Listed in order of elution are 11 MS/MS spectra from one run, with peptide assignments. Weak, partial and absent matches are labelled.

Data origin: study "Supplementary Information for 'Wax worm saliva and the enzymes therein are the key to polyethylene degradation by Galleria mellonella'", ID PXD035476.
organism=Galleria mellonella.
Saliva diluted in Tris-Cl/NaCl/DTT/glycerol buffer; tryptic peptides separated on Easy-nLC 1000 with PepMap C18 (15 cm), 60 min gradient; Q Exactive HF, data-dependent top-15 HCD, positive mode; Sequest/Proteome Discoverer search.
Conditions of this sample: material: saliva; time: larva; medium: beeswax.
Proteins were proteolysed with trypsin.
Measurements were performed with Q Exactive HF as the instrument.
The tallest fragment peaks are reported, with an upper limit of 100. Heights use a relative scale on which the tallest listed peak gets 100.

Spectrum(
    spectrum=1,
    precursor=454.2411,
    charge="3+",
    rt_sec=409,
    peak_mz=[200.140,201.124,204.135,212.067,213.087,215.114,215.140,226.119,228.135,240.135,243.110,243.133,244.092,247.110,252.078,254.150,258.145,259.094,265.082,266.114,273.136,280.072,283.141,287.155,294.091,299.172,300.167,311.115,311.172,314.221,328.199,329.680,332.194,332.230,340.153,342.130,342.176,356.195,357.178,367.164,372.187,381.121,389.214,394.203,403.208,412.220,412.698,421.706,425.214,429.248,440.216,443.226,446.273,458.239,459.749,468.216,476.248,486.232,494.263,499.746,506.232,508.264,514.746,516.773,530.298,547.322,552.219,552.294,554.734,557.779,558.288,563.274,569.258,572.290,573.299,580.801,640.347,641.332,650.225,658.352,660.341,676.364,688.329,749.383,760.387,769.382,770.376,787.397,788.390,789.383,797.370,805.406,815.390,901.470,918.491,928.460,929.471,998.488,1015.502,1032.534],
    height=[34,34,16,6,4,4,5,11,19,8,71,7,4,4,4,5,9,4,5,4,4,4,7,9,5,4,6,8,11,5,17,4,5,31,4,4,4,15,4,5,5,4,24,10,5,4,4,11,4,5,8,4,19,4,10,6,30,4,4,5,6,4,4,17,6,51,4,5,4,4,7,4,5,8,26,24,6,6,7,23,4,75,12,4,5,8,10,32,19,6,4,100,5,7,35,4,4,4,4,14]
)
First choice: TVGANLEETNKK(cam) [0.40]; alternatively TVGANLEETNK(cam)K [0.30]
Peak identities (top candidate):
- 200.140: NL-28 internal
- 201.124: b2
- 204.135: y1
- 215.140: LE-28 internal
- 228.135: NL internal
- 240.135: b3-18
- 243.110: GAN internal
- 243.133: LE internal
- 258.145: b3
- 259.094: EE internal
- 299.172: ANL internal
- 311.172: b4-18
- 314.221: y2-18
- 329.680: y5-18(2+)
- 332.230: y2
- 342.176: VGAN internal
- 356.195: GANL internal
- 357.178: NLE internal
- 394.203: y6-18(2+)
- 403.208: y6(2+)
- 425.214: b5-18
- 429.248: y3-17
- 443.226: b5
- 446.273: y3
- 459.749: y7(2+)
- 516.773: y8(2+)
- 530.298: y4-17
- 547.322: y4
- 552.294: y9(2+)
- 572.290: y10-17(2+)
- 580.801: y10(2+)
- 658.352: y5-18
- 676.364: y5
- 787.397: y6-18
- 797.370: b8-17
- 805.406: y6
- 901.470: y7-17
- 918.491: y7
- 1015.502: y8-17
- 1032.534: y8

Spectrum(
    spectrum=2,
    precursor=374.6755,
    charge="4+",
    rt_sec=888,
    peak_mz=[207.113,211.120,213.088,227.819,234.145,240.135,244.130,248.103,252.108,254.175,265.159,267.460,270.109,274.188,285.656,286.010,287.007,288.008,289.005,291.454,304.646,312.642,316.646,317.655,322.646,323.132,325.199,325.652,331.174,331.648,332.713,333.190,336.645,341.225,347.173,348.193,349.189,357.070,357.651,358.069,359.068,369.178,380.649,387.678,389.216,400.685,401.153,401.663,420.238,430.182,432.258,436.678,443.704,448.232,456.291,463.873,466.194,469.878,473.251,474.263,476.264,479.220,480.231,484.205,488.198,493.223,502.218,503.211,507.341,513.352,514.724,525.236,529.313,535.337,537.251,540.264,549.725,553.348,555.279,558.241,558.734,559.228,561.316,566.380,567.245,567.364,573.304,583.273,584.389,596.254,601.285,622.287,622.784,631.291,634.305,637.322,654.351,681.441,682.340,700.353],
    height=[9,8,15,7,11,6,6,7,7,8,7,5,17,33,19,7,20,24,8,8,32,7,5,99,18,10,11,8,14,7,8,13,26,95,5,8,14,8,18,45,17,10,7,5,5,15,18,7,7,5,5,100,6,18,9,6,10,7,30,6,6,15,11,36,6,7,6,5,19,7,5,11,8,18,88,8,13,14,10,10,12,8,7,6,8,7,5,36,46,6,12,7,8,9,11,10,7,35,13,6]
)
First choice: AYKQEVDLYNSK + a calcium ion in place of two protons (+37.947 Da) (site open) [0.90]
Peak identities:
- 207.113: a2
- 234.145: y2
- 348.193: y3
- 380.649: y6-17(2+)
- 430.182: y7-17(2+)
- 436.678: b7(2+)
- 473.251: b4-18
- 484.205: b8-18(2+)
- 493.223: b8(2+)
- 503.211: y8(2+)
- 558.241: y9-18(2+)
- 558.734: y9-17(2+)
- 567.245: y9(2+)
- 622.287: y10-18(2+)
- 622.784: y10-17(2+)
- 631.291: y10(2+)

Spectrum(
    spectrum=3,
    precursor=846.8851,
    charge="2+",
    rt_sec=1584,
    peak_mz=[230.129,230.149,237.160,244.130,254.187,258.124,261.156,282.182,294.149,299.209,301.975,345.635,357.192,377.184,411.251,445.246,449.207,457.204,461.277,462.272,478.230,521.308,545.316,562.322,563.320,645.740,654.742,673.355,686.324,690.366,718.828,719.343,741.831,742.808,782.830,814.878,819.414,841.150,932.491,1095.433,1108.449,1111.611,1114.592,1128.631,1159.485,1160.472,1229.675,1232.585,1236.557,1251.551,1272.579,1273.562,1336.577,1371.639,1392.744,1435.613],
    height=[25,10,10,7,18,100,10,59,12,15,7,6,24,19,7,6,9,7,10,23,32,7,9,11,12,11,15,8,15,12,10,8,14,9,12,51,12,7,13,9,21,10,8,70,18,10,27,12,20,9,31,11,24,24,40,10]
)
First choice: none found

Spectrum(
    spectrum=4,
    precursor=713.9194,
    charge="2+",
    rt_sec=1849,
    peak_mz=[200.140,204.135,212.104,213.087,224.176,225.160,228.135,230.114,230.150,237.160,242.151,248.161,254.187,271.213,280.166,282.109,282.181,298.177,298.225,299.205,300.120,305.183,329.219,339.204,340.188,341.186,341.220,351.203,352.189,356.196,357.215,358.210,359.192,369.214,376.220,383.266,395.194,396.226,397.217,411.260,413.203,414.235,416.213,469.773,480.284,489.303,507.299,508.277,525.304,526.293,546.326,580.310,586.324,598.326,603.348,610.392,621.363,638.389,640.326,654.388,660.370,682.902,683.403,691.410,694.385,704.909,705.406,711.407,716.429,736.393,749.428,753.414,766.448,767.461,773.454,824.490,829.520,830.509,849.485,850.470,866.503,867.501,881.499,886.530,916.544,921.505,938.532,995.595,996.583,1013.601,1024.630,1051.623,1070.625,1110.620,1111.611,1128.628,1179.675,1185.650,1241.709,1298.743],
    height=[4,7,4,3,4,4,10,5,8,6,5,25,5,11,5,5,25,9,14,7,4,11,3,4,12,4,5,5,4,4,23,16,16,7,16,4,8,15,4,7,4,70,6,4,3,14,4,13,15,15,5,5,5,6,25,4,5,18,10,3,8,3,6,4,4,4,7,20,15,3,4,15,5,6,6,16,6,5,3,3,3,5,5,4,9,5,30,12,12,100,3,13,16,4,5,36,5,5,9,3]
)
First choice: (cam)-KLDPSLLNIQTK [0.70]; alternatively K(cam)LDPSLLNIQTK [0.20]
Peak identities (top candidate):
- 200.140: LN-28 internal
- 212.104: QT-18 internal
- 213.087: DP internal
- 228.135: LN internal
- 230.114: QT internal
- 230.150: y2-18
- 242.151: IQ internal
- 248.161: y2
- 271.213: a2
- 280.166: PSL-18 internal
- 282.109: DPS-18 internal
- 282.181: b2-17
- 298.177: PSL internal
- 299.205: b2
- 300.120: DPS internal
- 341.220: LLN internal
- 356.196: NIQ internal
- 358.210: y3-18
- 359.192: y3-17
- 376.220: y3
- 396.226: b3-18
- 411.260: PSLL internal
- 413.203: LDPS internal
- 414.235: b3
- 469.773: b8(2+)
- 489.303: y4
- 507.299: y9(2+)
- 525.304: PSLLN internal
- 580.310: b5-18
- 586.324: y5-17
- 598.326: b5
- 603.348: y5
- 621.363: y11(2+)
- 638.389: PSLLNI internal
- 694.385: b6-17
- 704.909: prec-18(2+)
- 705.406: prec-17(2+)
- 711.407: b6
- 716.429: y6
- 824.490: b7
- 829.520: y7
- 916.544: y8
- 921.505: b8-17
- 938.532: b8
- 995.595: y9-18
- 996.583: y9-17
- 1013.601: y9
- 1051.623: b9
- 1110.620: y10-18
- 1111.611: y10-17
- 1128.628: y10
- 1179.675: b10
- 1241.709: y11

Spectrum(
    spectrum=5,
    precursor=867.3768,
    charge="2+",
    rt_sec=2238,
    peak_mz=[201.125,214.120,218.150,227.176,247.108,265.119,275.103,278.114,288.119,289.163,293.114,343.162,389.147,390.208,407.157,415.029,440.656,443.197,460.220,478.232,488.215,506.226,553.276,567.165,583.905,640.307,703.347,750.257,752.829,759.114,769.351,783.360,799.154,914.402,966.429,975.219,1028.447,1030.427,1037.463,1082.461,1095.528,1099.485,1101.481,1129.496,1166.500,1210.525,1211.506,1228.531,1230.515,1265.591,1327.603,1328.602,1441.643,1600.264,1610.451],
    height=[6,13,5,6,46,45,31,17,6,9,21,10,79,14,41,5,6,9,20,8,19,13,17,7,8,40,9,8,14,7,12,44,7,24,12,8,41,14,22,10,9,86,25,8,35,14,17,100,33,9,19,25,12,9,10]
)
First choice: EYNVEANME(me)SYTNR [0.90]
Peak identities:
- 214.120: NV internal
- 265.119: a2
- 275.103: b2-18
- 278.114: YN internal
- 289.163: y2
- 293.114: b2
- 343.162: NVE internal
- 389.147: b3-18
- 390.208: y3
- 407.157: b3
- 478.232: a4
- 488.215: b4-18
- 506.226: b4
- 553.276: y4
- 640.307: y5
- 783.360: y6
- 914.402: y7
- 1028.447: y8
- 1082.461: y9-17
- 1099.485: y9
- 1210.525: y10-18
- 1211.506: y10-17
- 1228.531: y10
- 1327.603: y11
- 1328.602: y11 iso1
- 1441.643: y12

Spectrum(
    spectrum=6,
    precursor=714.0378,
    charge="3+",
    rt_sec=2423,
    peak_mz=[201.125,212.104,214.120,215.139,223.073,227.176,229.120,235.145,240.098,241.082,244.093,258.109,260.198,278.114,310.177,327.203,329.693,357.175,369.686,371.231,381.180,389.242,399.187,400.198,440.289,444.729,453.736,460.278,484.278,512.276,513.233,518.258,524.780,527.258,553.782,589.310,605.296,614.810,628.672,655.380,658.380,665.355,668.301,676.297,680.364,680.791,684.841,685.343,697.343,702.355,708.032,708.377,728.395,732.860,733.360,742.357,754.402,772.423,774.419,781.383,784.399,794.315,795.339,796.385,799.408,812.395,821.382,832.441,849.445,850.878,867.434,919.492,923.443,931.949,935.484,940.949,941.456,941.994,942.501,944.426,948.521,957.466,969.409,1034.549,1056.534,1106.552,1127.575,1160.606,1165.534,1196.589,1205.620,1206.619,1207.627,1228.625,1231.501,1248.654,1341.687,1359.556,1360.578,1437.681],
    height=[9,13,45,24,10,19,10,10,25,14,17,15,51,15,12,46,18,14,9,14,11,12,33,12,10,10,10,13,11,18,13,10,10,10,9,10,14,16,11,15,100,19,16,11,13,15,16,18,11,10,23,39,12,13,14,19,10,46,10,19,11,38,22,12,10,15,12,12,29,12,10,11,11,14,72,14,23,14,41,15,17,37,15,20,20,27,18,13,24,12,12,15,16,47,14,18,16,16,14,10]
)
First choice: no peptide assigned

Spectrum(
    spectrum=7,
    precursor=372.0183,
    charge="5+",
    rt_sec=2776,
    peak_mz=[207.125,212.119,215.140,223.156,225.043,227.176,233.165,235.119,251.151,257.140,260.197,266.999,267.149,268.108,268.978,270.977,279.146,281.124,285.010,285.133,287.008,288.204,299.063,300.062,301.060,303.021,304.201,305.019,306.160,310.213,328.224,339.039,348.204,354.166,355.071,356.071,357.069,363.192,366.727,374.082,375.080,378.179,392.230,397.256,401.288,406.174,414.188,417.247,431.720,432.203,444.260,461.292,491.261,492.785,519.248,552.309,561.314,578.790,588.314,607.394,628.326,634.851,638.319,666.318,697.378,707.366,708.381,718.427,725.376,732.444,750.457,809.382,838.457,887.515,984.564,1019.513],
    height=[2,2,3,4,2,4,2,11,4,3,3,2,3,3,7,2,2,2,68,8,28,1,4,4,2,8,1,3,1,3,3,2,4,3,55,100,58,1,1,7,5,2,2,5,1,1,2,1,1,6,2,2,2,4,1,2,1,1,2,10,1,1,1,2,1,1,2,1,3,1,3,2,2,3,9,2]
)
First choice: LLTLFFHPHE(me)PIHIK [0.40]
Peak identities:
- 227.176: b2
- 260.197: y2
- 304.201: y5(2+)
- 310.213: b3-18
- 328.224: b3
- 366.727: y6-18(2+)
- 397.256: y3
- 444.260: y7(2+)
- 492.785: y8(2+)
- 552.309: y9-18(2+)
- 561.314: y9(2+)
- 607.394: y5
- 634.851: y10(2+)
- 708.381: y11(2+)
- 732.444: y6-18
- 750.457: y6
- 887.515: y7
- 984.564: y8

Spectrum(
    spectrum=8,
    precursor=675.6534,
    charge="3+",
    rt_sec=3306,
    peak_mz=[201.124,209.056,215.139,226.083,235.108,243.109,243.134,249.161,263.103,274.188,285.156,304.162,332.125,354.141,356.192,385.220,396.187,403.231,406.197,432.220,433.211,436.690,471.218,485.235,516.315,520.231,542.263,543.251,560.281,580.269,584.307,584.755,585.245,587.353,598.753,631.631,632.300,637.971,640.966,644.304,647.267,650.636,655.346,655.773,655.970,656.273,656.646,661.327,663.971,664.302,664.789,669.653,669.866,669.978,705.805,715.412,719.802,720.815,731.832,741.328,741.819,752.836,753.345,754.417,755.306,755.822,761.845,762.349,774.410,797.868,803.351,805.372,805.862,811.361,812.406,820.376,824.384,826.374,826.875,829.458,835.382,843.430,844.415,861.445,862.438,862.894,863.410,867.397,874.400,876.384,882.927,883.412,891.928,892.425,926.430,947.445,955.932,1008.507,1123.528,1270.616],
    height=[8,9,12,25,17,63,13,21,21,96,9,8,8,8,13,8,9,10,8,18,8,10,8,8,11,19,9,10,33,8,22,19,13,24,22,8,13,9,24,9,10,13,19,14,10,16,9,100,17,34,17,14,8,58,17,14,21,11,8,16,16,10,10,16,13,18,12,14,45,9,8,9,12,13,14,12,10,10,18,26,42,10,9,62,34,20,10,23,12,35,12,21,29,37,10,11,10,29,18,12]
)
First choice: NQIFSIYYENQALEVR plus a calcium ion in place of two protons (+37.947 Da), site not determined [0.90]
Peak identities:
- 226.083: b2-17
- 243.109: b2
- 274.188: y2
- 356.192: b3
- 385.220: y3-18
- 403.231: y3
- 516.315: y4
- 587.353: y5
- 669.653: prec-18(3+)
- 669.978: prec-17(3+)
- 715.412: y6
- 752.836: y12-18(2+)
- 753.345: y12-18(2+) iso1
- 761.845: y12(2+)
- 762.349: y12(2+) iso1
- 826.374: y13-18(2+)
- 826.875: y13-17(2+)
- 829.458: y7
- 835.382: y13(2+)
- 883.412: y14-17(2+)
- 891.928: y14(2+)
- 892.425: y14(2+) iso1
- 947.445: y15-17(2+)

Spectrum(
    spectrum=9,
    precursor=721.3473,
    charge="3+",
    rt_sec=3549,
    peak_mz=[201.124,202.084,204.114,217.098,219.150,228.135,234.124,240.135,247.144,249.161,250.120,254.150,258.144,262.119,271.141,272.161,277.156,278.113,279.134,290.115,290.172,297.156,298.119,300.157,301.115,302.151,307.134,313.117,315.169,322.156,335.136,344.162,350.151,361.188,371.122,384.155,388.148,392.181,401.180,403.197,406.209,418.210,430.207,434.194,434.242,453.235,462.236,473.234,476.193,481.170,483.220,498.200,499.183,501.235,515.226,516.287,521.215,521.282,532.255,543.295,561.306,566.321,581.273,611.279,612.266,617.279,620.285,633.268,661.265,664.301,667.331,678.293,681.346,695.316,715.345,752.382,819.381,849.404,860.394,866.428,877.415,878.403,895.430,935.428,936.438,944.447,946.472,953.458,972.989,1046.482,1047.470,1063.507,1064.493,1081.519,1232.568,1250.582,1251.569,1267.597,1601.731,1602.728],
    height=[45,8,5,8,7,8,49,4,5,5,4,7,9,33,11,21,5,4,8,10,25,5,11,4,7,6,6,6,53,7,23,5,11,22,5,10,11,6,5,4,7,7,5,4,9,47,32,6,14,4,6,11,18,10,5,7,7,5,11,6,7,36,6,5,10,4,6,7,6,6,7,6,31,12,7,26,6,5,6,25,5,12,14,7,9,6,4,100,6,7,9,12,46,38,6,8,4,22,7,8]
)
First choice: SINFVGNYWQSNADLYE(me)K [0.90]
Peak identities:
- 201.124: b2
- 202.084: SN internal
- 219.150: FV-28 internal
- 228.135: IN internal
- 234.124: NF-28 internal
- 247.144: FV internal
- 249.161: LY-28 internal
- 250.120: NY-28 internal
- 262.119: NF internal
- 271.141: VGN internal
- 272.161: y2-18
- 277.156: LY internal
- 278.113: NY internal
- 290.172: y2
- 297.156: b3-18
- 300.157: ADL internal
- 301.115: NAD internal
- 315.169: b3
- 322.156: YW-28 internal
- 335.136: GNY internal
- 350.151: YW internal
- 361.188: NFV internal
- 388.148: SNAD internal
- 392.181: DLY internal
- 401.180: QSNA internal
- 418.210: NFVG internal
- 434.242: a4
- 453.235: y3
- 462.236: b4
- 521.215: GNYW internal
- 532.255: y9-18(2+)
- 543.295: b5-18
- 561.306: b5
- 566.321: y4
- 681.346: y5
- 715.345: prec-18(3+)
- 752.382: y6
- 849.404: y7-17
- 866.428: y7
- 877.415: b8-18
- 878.403: b8-17
- 895.430: b8
- 936.438: y8-17
- 953.458: y8
- 1063.507: b9-18
- 1064.493: b9-17
- 1081.519: b9
- 1250.582: y10-17
- 1267.597: y10
- 1601.731: y13
- 1602.728: y13 iso1

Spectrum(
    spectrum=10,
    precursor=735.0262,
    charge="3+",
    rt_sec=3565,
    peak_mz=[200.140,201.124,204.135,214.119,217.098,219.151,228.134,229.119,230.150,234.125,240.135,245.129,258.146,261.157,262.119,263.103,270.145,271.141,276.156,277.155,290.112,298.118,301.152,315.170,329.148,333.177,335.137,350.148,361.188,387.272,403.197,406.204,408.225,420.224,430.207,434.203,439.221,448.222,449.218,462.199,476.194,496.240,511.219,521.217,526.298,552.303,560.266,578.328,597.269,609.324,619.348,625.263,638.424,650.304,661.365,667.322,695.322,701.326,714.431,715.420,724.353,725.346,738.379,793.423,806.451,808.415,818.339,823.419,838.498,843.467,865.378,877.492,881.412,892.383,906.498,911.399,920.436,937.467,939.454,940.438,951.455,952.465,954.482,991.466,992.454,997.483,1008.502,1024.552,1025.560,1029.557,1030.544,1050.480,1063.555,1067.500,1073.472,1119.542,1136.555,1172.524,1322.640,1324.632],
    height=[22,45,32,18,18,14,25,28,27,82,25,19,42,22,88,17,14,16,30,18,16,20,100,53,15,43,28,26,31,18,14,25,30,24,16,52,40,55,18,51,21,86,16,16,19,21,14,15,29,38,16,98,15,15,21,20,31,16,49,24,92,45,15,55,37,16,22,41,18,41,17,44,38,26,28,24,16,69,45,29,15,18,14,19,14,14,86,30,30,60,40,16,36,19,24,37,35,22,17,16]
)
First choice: SVNFVGNYWQANVDLYE(cam)K [0.30]; alternatively SVNFVGNYWQANVDLYEK(cam) [0.25]; alternatively SVNFVGNYWQANVD(cam)LYEK [0.20]
Peak identities (top candidate):
- 271.141: VGN internal
- 301.152: b3
- 315.170: y2-18
- 329.148: NVD internal
- 333.177: y2
- 335.137: GNY internal
- 361.188: VNF internal
- 420.224: a4
- 430.207: b4-18
- 434.203: VGNY internal
- 448.222: b4
- 496.240: y3
- 521.217: GNYW internal
- 560.266: y9-17(2+)
- 609.324: y4
- 701.326: b7-17
- 724.353: y5
- 823.419: y6
- 881.412: b8
- 920.436: y7-17
- 937.467: y7
- 991.466: y8-17
- 1008.502: y8
- 1050.480: b9-17
- 1067.500: b9
- 1119.542: y9-17
- 1136.555: y9
- 1322.640: y10

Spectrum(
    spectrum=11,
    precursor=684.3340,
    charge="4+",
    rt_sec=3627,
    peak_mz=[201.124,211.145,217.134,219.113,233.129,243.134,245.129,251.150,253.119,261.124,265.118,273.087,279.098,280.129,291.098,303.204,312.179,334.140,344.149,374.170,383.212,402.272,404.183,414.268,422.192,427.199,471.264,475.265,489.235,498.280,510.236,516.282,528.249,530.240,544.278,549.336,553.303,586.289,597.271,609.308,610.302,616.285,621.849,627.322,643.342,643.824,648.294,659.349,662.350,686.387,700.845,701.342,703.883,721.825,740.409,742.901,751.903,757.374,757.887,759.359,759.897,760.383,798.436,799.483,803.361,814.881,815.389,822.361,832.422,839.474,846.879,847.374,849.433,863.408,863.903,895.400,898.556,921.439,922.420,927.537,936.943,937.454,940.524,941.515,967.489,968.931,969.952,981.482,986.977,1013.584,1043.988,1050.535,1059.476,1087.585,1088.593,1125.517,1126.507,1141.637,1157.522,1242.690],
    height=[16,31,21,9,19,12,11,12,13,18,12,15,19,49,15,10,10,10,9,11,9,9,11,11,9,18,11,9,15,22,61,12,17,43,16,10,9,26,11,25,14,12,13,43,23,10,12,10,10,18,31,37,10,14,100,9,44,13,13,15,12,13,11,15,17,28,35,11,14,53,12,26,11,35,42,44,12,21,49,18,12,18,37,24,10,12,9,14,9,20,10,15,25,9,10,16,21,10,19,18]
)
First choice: IPPIYDVFPSYFHNGEIM(ox)TTAQR plus a sodium ion in place of a proton (+21.982 Da), site not determined [0.40]
Peak identities:
- 211.145: b2
- 475.265: y4
- 597.271: y15(3+)
- 648.294: y11(2+)
- 659.349: y6-64
- 721.825: y12(2+)
- 798.436: b7
- 803.361: y13(2+)
- 814.881: y14-64(2+)
- 815.389: y14-64(2+) iso1
- 846.879: y14(2+)
- 863.408: y15-64(2+)
- 863.903: y15-64(2+) iso1
- 895.400: y15(2+)
- 936.943: y16-64(2+)
- 968.931: y16(2+)
- 1125.517: y19-64(2+)
- 1157.522: y19(2+)